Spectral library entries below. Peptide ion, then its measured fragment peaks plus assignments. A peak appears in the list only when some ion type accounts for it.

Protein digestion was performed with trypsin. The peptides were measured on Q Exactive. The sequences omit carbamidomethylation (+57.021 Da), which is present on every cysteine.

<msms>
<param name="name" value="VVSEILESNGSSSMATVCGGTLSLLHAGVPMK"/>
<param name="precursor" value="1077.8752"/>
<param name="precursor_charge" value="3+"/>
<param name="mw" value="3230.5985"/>
<mz_array>243.134 286.176 298.140 316.150 330.166 375.206 397.208 415.218 429.234 443.250 500.309 528.303 531.296 602.333 739.392 852.474 965.560 1052.593 1165.677 1323.750 1380.769 1523.785 1540.799 1639.870 1740.920 1811.950 1942.983 2261.104 2462.188</mz_array>
<intensity_array>9 9 9 10 38 71 23 32 25 11 10 16 13 25 34 15 10 26 9 16 32 12 100 22 26 24 13 15 21</intensity_array>
<assignment>"internal EI" "b3" "internal VSE-18" "internal VSE" "internal SEI" "y3" "b4-18" "b4" "internal VSEI" "internal SEIL" "a5" "b5" "y5" "y6" "y7" "y8" "y9" "y10" "y11" "y13" "y14" "y15-17" "y15" "y16" "y17" "y18" "y19" "y23" "y25"</assignment>
</msms>
Match confidence: very high, 99%

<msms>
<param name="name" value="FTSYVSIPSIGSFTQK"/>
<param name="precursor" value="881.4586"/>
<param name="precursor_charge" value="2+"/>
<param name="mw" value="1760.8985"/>
<mz_array>136.076 221.129 223.108 249.123 251.103 318.145 334.140 350.171 352.150 376.219 481.208 523.288 610.320 667.343 780.427 867.454 946.499 964.510 1077.593 1164.626 1263.692</mz_array>
<intensity_array>9 4 5 5 6 12 5 3 3 5 4 4 4 14 9 5 11 100 7 21 8</intensity_array>
<assignment>"imm. Y" "a2" "internal SY-28" "b2" "internal SY" "b3-18" "internal TSY-18" "internal SYV" "internal TSY" "y3" "b4-18" "y4" "y5" "y6" "y7" "y8" "y9-18" "y9" "y10" "y11" "y12"</assignment>
</msms>
Match confidence: very high, 99%

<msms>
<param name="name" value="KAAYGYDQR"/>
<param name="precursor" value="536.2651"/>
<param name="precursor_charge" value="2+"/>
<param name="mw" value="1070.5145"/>
<mz_array>84.082 158.093 175.120 183.113 303.178 638.291 801.355 872.391 943.426</mz_array>
<intensity_array>100 7 7 43 59 30 27 62 54</intensity_array>
<assignment>"imm. K-17" "y1-17" "y1" "b2-17" "y2" "y5" "y6" "y7" "y8"</assignment>
</msms>
Match confidence: very high, 99%